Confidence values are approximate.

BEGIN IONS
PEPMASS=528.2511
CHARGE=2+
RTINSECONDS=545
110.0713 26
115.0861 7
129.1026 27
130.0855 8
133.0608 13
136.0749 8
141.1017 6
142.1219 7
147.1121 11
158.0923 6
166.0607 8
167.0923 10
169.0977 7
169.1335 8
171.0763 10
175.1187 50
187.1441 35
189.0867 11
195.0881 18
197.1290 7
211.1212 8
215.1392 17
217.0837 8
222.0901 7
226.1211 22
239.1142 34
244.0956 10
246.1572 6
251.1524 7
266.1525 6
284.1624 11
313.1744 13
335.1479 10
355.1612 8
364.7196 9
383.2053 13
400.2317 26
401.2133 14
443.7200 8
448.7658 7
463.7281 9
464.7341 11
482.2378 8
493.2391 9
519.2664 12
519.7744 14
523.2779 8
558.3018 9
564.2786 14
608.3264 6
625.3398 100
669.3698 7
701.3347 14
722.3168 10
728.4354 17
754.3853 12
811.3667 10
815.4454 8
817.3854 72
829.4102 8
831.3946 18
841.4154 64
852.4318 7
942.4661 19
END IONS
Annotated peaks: 175.1187 (y1), 246.1572 (y2), 817.3854 (y7), 239.1142 (b2), 158.0923 (y1-NH3), 211.1212 (a2), 110.0713 (imm. H)
Possible identities: {"THPMVDEAR": "90%"}
Molecular formula: C43H70N14O15S
Calculated monoisotopic mass: 1054.4866 Da
Backbone bonds with an ion: 3 of 8
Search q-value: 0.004

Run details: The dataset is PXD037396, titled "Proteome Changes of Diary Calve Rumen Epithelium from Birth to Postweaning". Sample: Bos taurus. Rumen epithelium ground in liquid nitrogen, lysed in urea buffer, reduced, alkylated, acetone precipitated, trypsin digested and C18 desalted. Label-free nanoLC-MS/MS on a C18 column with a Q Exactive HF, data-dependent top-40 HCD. Conditions of this sample: strain: Holstein; material: rumen epithelium. Digestion enzyme: trypsin. For these measurements the instrument was Q Exactive HF and fragmentation was done by HCD.